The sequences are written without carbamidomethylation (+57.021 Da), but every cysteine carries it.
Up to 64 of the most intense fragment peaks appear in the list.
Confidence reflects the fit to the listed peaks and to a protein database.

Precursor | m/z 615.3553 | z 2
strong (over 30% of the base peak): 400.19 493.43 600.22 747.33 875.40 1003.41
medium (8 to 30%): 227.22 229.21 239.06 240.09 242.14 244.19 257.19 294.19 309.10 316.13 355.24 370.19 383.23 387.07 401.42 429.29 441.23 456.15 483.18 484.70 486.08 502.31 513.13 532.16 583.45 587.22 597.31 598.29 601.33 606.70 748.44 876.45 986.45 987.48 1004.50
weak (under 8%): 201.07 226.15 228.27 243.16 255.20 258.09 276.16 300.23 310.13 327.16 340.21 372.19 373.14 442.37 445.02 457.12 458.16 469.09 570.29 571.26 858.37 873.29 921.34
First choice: LLQQFSIPQR
Match confidence: firm
Modified residues: none; Molecular formula: C56H92N16O15; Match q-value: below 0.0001; Protein's organism: Bacillus subtilis; Order taken from the database: P8-R10
Matched peaks:
y3	400.19
y4	513.13
y5	600.22
y6	747.33
y7	875.40
y8	1003.41
y8++	502.31
b2	227.22
b3	355.24
b4	483.18
y3-NH3	383.23
y7-NH3	858.37
y8-NH3	986.45
y8-H2O++	493.43
a3	327.16
y5 13C	601.33
y6 13C	748.44
y7 13C	876.45
y8 13C	1004.50

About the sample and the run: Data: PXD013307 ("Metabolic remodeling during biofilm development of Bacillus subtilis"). Derived from Bacillus subtilis subsp. subtilis NCIB 3610 = ATCC 6051 = DSM 10. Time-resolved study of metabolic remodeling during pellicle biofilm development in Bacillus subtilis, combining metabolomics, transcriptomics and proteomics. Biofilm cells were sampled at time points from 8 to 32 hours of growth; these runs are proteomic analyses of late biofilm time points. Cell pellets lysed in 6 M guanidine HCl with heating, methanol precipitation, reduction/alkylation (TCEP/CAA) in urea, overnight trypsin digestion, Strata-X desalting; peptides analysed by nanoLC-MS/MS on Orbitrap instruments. The peptides come from proteins digested with trypsin. The spectra were recorded with HCD fragmentation. Fragment m/z values are accurate only to about 0.5.